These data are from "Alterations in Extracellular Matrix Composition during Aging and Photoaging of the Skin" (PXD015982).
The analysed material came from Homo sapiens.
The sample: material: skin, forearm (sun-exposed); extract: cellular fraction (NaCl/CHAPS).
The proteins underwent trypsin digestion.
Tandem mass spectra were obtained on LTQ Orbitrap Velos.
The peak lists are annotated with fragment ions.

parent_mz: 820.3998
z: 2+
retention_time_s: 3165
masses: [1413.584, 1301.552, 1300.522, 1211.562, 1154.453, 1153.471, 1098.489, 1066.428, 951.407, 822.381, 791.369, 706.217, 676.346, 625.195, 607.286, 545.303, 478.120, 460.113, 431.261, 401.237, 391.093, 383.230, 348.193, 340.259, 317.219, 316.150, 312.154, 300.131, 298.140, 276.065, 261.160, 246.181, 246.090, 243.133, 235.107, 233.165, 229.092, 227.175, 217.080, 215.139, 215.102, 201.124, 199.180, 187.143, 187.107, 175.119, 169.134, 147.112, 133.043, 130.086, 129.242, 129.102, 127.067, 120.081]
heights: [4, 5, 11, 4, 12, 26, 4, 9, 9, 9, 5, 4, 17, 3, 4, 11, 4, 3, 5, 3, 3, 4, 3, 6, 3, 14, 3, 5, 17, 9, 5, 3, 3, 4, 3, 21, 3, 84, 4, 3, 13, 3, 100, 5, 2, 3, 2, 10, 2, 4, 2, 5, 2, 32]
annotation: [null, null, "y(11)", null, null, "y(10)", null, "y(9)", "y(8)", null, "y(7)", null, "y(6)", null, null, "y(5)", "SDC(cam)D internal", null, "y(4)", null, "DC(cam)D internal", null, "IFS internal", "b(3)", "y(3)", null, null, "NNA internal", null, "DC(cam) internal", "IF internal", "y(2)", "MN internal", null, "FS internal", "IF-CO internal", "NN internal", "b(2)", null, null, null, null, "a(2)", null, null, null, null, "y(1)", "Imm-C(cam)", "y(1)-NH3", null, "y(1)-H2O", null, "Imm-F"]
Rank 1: LIIFSDC(cam)DMNNAVK 0.90
Molecular formula: C70H114N18O23S2 | Precursor mass error: +6.4 ppm | Matched intensity: 75% | Bond coverage: 12 of 13 | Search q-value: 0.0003 | Protein: 4-trimethylaminobutyraldehyde dehydrogenase (ALDH9A1, P49189) | Species: Homo sapiens | Measured neutral mass: 1638.785 Da | Peptide ends: one end was not made by the enzyme | Residues whose order the peaks leave open: none